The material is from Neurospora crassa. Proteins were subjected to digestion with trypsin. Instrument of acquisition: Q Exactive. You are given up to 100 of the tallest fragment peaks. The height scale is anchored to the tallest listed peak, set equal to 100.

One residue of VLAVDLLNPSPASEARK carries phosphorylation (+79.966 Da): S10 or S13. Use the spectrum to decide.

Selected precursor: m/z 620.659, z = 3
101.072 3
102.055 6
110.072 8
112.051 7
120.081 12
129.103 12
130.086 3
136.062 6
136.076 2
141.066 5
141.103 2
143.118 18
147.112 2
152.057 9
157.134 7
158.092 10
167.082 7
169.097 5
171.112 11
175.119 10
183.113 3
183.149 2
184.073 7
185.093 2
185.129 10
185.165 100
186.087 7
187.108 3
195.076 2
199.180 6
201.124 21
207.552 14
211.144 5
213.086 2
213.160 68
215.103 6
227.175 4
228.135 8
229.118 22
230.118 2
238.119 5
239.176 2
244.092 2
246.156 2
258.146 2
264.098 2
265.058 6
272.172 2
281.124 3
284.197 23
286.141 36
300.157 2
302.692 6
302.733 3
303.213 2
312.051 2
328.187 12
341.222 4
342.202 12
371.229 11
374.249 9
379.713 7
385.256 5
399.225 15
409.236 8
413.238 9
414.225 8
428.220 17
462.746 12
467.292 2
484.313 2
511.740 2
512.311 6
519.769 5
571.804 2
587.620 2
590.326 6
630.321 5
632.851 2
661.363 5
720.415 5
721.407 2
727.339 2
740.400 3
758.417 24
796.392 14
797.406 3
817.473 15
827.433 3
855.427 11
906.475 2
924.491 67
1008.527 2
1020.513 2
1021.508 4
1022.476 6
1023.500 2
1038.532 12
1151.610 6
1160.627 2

Placement on S10 fits y7 2+ at 379.713, y5 at 590.326 and y7 at 758.417; placement on S13 does not. The position is S10, as in VLAVDLLNPS(+79.97)PASEARK.

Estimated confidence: confident, 99%
Peak labels: 147.112: y1 | 303.213: y2 | 374.249: y3 | 590.326: y5 | 661.363: y6 | 758.417: y7 | 379.713: y7 2+ | 1022.476: y9 | 511.740: y9 2+ | 213.160: b2 | 284.197: b3 | 129.103: y1-H2O | 130.086: y1-NH3 | 740.400: y7-H2O | 827.433: y8-H3PO4 | 414.225: y8-H3PO4 2+ | 924.491: y9-H3PO4 | 462.746: y9-H3PO4 2+ | 1038.532: y10-H3PO4 | 519.769: y10-H3PO4 2+ | 1151.610: y11-H3PO4 | 632.851: y12-H3PO4 2+ | 185.165: a2 | 141.103: int. PA-CO | 143.118: int. AV-CO | 157.134: int. LA-CO | 169.097: int. PA | 171.112: int. AV | 185.129: int. LA | 187.108: int. VD-CO | 199.180: int. LL-CO | 201.124: int. DL-CO | 215.103: int. VD | 227.175: int. LL | 228.135: int. LN | 229.118: int. DL | 265.058: int. PS(+79.97) | 286.141: int. AVD | 328.187: int. VDL | 342.202: int. DLL | 399.225: int. LAVD | 102.055: E immonium